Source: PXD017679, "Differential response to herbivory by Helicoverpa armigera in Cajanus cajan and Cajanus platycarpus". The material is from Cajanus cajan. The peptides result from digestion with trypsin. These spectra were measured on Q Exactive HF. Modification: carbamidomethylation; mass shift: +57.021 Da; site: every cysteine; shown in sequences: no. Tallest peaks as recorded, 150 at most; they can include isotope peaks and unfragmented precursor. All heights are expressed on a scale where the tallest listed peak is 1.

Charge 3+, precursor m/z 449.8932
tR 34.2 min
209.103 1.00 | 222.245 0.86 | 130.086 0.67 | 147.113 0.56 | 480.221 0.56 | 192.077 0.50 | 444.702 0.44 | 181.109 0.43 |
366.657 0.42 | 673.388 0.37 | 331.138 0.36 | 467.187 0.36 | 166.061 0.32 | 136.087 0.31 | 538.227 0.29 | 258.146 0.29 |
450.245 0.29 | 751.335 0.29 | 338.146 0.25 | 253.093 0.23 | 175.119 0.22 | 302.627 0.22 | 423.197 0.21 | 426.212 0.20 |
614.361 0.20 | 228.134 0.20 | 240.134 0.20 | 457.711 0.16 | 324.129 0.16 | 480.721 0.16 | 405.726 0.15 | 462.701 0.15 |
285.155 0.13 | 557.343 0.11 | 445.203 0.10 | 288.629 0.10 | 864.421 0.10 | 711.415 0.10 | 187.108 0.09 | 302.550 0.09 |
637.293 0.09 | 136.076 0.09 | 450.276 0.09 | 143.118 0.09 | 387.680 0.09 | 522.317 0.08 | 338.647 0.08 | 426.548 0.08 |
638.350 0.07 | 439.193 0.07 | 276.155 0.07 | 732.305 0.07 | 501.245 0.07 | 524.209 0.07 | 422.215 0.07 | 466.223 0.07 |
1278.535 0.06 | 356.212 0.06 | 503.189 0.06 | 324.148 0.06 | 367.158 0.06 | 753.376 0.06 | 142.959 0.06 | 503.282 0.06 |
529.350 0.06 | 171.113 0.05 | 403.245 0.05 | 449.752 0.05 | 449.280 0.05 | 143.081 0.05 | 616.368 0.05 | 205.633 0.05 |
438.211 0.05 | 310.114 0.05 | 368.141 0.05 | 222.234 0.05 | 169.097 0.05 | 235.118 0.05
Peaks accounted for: y1 +K (147.113), y2 +E (276.155), y4 +NL (503.282), y5 +L (616.368), y6 +G (673.388), y7^2 +H (405.726), y11^3 (426.212), b2 +AH (209.103), b3 +D (324.129), b4 +V (423.197), b5 +D (538.227), b6^2 +H (338.146), b7 +G (732.305), b7^2 (366.657), b9^2 +LN (480.221), y1-NH3 (130.086), y2-H2O (258.146), a2 (181.109), internal GL-CO (143.118), internal GL (171.113), internal LN (228.134), internal HD (253.093), internal GLN (285.155), internal DHG (310.114), internal HGLN (422.215), internal HDVD (467.187), b6^2 13C (338.647), b7^2 13C (367.158), y11^3 13C (426.548), b9^2 13C (480.721)
Interpretation: AHDVDHGLNLEK - confident, 99%
Formula: C57H90N18O20; Calculated monoisotopic mass: 1346.6579 Da; Matched intensity: 52%; Bonds covered: 11 of 11